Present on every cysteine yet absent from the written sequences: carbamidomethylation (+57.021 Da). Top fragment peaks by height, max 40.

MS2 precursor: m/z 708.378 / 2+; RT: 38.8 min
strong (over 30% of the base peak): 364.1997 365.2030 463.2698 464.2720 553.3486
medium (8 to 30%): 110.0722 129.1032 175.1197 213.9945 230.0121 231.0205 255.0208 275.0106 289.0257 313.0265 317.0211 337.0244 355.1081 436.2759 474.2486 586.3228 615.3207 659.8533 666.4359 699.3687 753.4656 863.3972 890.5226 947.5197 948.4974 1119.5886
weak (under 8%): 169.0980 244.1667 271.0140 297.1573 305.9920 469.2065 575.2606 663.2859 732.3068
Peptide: PAQGDGHSLPPIAR (prob. 0.99)
Modified residues: none
Formula: C61H98N20O19
Intensity explained: 29%
Protein: F-box only protein 42 (FBXO42, Q6P3S6)
Position in protein: 606-619
Species: Homo sapiens
Observed mass: 1414.741 Da
Peak identities: [(110.07, "imm(H)"), (169.10, "b2"), (175.12, "y1"), (297.16, "b3"), (469.21, "b5"), (553.35, "y5"), (615.32, "y12-H2O++"), (659.85, "y13++"), (663.29, "b7"), (666.44, "y6"), (699.37, "precursor-H2O++"), (732.31, "b8-H2O"), (753.47, "y7"), (863.40, "b9"), (890.52, "y8"), (1119.59, "y11")]

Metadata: Sample: Homo sapiens. MS2 fragmentation method: HCD.